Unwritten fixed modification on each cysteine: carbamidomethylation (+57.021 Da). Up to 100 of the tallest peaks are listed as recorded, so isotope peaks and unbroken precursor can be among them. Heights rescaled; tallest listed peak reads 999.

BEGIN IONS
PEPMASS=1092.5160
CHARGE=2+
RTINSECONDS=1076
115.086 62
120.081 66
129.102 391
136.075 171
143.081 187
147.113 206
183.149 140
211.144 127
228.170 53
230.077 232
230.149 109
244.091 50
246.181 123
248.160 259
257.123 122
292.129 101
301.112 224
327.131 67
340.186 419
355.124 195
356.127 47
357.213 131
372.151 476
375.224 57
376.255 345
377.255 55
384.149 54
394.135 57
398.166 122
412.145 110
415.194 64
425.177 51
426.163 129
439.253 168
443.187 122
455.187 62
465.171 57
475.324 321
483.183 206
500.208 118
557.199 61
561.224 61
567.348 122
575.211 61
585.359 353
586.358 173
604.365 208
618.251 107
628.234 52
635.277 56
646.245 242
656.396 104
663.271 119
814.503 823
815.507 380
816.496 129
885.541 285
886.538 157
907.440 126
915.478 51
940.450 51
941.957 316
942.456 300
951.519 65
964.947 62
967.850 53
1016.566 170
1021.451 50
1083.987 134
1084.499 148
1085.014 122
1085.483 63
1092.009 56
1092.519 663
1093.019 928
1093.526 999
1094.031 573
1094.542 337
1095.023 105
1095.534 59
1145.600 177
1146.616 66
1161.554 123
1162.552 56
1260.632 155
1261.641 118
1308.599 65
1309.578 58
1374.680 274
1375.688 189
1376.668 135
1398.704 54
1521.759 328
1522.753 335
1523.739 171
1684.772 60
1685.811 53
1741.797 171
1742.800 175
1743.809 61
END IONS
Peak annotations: 147.11 = y1 | 248.16 = y2 | 376.26 = y3 | 475.32 = y4 | 604.37 = y5 | 814.50 = y7 | 885.54 = y8 | 1374.68 = y12 | 1521.76 = y13 | 143.08 = b2 | 257.12 = b3 | 372.15 = b4 | 443.19 = b5 | 500.21 = b6 | 663.27 = b7 | 129.10 = y1-18 | 230.15 = y2-18 | 355.12 = b4-17 | 425.18 = b5-18 | 426.16 = b5-17 | 483.18 = b6-17 | 646.25 = b7-17 | 115.09 = a2 | 415.19 = a5 | 635.28 = a7 | 1092.52 = precursor^2 | 183.15 = int PI-28 | 211.14 = int PI | 228.17 = int VK | 230.08 = int ND | 244.09 = int DAG | 292.13 = int AGY | 301.11 = int AND | 340.19 = int PIE | 357.21 = int EVK | 439.25 = int PIEV | 567.35 = int PIEVK | 120.08 = imm. F | 136.08 = imm. Y | 356.13 = b4-17+i | 377.26 = y3+i | 815.51 = y7+i | 886.54 = y8+i | 1093.02 = precursor^2+i | 1093.53 = precursor^2+2i | 1094.03 = precursor^2+3i | 1375.69 = y12+i | 1522.75 = y13+i
Leading candidate: AANDAGYFNDEMAPIEVKTK [near certain, 99%]
Modifications: none
Monoisotopic mass: 2183.0205 Da
Error: -1.4 ppm
Species: Homo sapiens
Observed mass: 2183.017 Da
Order not fixed by the main ion series: N9-M12, P14-I15

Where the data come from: The biological material was derived from Homo sapiens. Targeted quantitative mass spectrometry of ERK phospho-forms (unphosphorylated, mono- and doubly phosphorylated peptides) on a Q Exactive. Peptides were produced with trypsin as the protease. Method used for fragmentation: HCD.